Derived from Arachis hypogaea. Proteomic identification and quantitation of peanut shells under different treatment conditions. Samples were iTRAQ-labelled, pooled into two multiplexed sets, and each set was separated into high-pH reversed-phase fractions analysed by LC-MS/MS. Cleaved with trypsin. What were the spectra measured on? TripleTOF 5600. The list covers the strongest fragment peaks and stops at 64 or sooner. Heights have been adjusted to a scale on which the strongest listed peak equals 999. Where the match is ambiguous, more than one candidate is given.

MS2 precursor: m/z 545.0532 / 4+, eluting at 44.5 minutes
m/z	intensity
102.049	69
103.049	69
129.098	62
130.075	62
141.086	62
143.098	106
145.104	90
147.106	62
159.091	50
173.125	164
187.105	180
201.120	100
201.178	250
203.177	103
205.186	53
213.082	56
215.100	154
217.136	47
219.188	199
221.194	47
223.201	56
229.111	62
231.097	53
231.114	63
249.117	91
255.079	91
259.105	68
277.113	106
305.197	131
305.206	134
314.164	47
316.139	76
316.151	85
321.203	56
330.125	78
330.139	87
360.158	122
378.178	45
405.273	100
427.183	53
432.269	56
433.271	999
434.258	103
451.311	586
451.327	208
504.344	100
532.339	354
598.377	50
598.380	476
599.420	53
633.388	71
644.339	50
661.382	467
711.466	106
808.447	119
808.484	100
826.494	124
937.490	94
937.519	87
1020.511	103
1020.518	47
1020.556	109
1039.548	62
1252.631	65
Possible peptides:
  (itraq8)-QVEFETVDVDLFK(itraq8) [0.99]
PTMs: an iTRAQ 8-plex tag on the N-terminus and an iTRAQ 8-plex tag on K13 | Chemical formula: C86[13C]14H157N21[15N]2O30 | Theoretical neutral mass: 2176.1877 Da | Error: -1.8 ppm | Explained intensity: 50% | Order not shown by the fragments: T6-D8
Annotation:
| m/z | ion |
|---|---|
| 451.311 | y(1) |
| 598.380 | y(2) |
| 711.466 | y(3) |
| 826.494 | y(4) |
| 433.271 | b(1) |
| 532.339 | b(2) |
| 661.382 | b(3) |
| 808.447 | b(4) |
| 937.490 | b(5) |
| 1252.631 | b(8) |
| 808.484 | y(4)-H2O |
| 1020.518 | b(6)-H2O |
| 405.273 | a(1) |
| 504.344 | a(2) |
| 633.388 | a(3) |
| 215.100 | int. VD |
| 231.097 | int. ET |
| 316.151 | int. TVD |